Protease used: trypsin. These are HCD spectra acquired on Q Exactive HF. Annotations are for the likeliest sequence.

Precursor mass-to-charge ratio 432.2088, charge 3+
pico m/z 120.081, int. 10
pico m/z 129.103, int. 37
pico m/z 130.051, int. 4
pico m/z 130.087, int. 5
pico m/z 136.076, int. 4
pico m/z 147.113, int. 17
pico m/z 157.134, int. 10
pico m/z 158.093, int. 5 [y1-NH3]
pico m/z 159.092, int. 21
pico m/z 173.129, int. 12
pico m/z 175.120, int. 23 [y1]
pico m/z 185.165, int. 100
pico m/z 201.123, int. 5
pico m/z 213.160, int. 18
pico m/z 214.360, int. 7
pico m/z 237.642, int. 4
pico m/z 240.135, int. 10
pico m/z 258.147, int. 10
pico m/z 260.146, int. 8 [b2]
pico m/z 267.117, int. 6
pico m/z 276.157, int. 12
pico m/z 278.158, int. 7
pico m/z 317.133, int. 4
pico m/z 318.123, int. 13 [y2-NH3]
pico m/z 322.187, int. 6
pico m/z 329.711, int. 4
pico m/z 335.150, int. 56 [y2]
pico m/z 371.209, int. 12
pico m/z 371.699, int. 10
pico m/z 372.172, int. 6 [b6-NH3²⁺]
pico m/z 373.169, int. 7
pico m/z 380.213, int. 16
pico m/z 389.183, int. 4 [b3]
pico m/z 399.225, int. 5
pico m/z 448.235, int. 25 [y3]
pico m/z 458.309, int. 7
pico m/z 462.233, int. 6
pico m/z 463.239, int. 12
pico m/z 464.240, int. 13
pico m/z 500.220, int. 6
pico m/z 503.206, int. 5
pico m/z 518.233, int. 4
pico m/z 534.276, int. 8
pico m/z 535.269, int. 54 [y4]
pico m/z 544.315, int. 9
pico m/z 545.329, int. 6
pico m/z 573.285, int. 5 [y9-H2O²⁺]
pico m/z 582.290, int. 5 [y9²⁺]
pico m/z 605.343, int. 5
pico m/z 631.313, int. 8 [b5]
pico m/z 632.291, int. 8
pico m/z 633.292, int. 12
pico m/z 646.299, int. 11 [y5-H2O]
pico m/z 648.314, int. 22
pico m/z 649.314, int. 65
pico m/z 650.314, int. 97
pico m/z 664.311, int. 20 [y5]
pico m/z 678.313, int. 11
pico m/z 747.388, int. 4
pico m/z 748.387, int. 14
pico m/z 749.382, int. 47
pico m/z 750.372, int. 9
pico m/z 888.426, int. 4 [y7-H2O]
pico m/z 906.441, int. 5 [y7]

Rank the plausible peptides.
MKELEESIC[+57.0215]R
Posterior probability: 98%

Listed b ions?
b2, b3 and b5.